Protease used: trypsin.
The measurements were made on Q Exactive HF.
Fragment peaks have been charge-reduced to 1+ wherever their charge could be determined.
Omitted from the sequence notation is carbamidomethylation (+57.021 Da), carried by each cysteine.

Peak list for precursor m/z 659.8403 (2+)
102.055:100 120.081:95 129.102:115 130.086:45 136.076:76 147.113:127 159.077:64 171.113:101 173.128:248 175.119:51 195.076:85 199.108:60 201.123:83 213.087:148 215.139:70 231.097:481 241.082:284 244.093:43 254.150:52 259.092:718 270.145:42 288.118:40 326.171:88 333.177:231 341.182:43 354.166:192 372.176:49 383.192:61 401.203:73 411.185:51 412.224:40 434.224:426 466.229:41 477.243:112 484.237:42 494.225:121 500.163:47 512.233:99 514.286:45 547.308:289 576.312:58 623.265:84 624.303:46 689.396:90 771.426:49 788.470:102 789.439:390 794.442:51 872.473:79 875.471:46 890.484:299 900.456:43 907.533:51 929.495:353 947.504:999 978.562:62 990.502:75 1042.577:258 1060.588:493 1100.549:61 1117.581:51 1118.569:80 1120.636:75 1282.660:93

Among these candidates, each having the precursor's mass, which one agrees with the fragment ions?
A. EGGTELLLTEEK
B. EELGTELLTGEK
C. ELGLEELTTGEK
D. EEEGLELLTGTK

Answer: B

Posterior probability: 99%
Peak annotations:
- a1+, 102.055
- y1-H2O+, 129.102
- y1-NH3+, 130.086
- y1+, 147.113
- internal GT, 159.077
- internal LG, 171.113
- internal LT, 215.139
- a2+, 231.097
- b2-H2O+, 241.082
- b2+, 259.092
- internal GTE, 288.118
- y3+, 333.177
- b3-H2O+, 354.166
- b3+, 372.176
- internal ELGT, 401.203
- b4-H2O+, 411.185
- y4+, 434.224
- b5-H2O+, 512.233
- y5+, 547.308
- y7-H2O+, 771.426
- y7+, 789.439
- y8-H2O+, 872.473
- y8+, 890.484
- y9-H2O+, 929.495
- y9+, 947.504
- y10-H2O+, 1042.577
- y10+, 1060.588